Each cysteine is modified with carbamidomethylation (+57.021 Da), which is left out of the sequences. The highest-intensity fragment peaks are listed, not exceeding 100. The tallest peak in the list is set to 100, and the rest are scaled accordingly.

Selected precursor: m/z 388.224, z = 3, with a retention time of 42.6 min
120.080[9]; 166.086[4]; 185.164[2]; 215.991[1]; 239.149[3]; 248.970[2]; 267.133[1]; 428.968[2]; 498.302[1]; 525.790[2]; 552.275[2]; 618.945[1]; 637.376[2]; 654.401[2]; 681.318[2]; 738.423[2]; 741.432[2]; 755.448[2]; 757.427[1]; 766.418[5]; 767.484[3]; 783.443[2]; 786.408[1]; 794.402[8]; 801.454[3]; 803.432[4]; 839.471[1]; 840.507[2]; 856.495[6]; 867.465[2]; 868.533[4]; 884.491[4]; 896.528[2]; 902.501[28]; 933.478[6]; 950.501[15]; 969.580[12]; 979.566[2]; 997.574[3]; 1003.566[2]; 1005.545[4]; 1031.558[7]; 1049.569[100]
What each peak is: 166.086 [y1 +F]; 267.133 [y2 +T]; 552.275 [y4 +RE]; 681.318 [y5 +E]; 794.402 [y6 +L]; 950.501 [y7 +R]; 1049.569 [y8 +V]; 767.484 [b6]; 896.528 [b7 +E]; 997.574 [b8 +T]; 933.478 [y7-17]; 1031.558 [y8-18]; 979.566 [b8-18]; 185.164 [a2]; 868.533 [a7]; 969.580 [a8]; 498.302 [VRLE internal]; 120.080 [immonium F]
Putative peptide: IVRLERETF (confidence 0.99)
PTMs: none | Elemental formula: C52H87N15O15 | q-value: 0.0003 | Observed mass: 1161.650 Da | Order taken from the database: none

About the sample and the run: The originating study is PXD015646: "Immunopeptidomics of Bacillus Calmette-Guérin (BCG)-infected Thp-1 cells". The sample: organism: Homo sapiens infected with Mycobacterium bovis BCG; strain: THP-1; material: macrophage-like cells (PMA-differentiated); treatment: infection with BCG-GFP; extract: HLA class I-bound peptides (W6/32 immunoprecipitation); fraction: pooled odd HPLC fractions. Was there a digestion step? No, the peptides were measured without protease treatment. Spectra were acquired on Orbitrap Fusion Lumos.